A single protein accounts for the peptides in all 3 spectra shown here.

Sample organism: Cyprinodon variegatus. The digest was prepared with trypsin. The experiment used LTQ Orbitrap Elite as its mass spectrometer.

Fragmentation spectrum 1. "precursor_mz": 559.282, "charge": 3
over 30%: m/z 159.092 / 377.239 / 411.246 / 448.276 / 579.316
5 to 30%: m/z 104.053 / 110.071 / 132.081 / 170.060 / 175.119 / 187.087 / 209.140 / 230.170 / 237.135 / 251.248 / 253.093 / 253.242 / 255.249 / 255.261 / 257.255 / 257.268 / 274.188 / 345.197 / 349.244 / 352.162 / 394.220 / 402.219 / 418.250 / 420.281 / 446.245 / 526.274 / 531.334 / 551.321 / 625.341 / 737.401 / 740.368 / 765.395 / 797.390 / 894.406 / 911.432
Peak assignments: 104.053 Imm-M, 110.071 Imm-H, 159.092 Imm-W, 175.119 y1+, 209.140 internal-HV-CO, 230.170 tag ion, 237.135 internal-HV, 253.093 internal-DH, 274.188 y2+, 349.244 a1+, 352.162 internal-VDH, 377.239 b1+, 394.220 y3-NH3+, 411.246 y3+, 420.281 a2+, 448.276 b2+, 526.274 y4+, 551.321 a3+, 579.316 b3+, 625.341 y5+, 737.401 a4+, 740.368 y6+, 765.395 b4+, 797.390 y7+, 894.406 y8-NH3+, 911.432 y8+
Call: [+229.1629]-FAMWNGDVDHVR
Match probability: 0.99

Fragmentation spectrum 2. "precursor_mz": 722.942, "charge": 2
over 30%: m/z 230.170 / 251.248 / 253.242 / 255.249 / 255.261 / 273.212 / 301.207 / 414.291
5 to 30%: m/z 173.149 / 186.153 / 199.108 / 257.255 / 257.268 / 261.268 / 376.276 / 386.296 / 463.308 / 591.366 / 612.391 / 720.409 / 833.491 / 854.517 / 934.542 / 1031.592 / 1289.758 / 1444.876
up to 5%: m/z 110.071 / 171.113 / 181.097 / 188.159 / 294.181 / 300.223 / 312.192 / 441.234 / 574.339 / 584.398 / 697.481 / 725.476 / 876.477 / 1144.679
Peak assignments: 230.170 tag ion, 273.212 a1+, 294.181 internal-LPT-H2O, 301.207 b1+, 312.192 internal-LPT, 376.276 y1+, 386.296 a2+, 414.291 b2+, 441.234 internal-PTLE, 463.308 y2+, 574.339 y3-NH3+, 584.398 a4+, 591.366 y3+, 612.391 b4+, 697.481 a5+, 720.409 y4+, 725.476 b5+, 833.491 y5+, 854.517 b6+, 934.542 y6+, 1031.592 y7+, 1144.679 y8+, 1444.876 precursor+
Call: [+229.1629]-ALPTLEQSK[+229.1629]
Match probability: 0.99

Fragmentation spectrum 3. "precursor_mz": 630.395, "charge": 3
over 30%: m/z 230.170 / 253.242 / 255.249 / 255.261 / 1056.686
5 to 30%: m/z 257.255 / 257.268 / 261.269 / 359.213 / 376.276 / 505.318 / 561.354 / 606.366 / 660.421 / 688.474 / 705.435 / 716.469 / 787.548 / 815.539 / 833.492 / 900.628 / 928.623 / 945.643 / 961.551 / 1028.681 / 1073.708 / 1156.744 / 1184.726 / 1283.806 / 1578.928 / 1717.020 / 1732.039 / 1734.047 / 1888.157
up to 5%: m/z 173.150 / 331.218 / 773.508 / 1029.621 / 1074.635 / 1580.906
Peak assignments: 230.170 tag ion, 331.218 a1+, 359.213 b1+, 376.276 y1+, 505.318 y2+, 606.366 y3+, 688.474 a2+, 705.435 y4+, 716.469 b2+, 787.548 a3+, 815.539 b3+, 833.492 y5+, 900.628 a4+, 928.623 b4+, 961.551 y6+, 1028.681 a5+, 1056.686 b5+, 1074.635 y7+, 1283.806 b7+
Call: [+229.1629]-EK[+229.1629]VLQQVTEK[+229.1629]
Match probability: 0.99

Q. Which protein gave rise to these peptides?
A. Hydroxysteroid (11-beta) dehydrogenase 1-like a (A0A3Q2EB19).

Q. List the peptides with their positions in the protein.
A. EKVLQQVTEK (67-76), FAMWNGDVDHVR (125-136), ALPTLEQSK (153-161).

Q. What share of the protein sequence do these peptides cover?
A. covered=31; length=287 residues; coverage=11%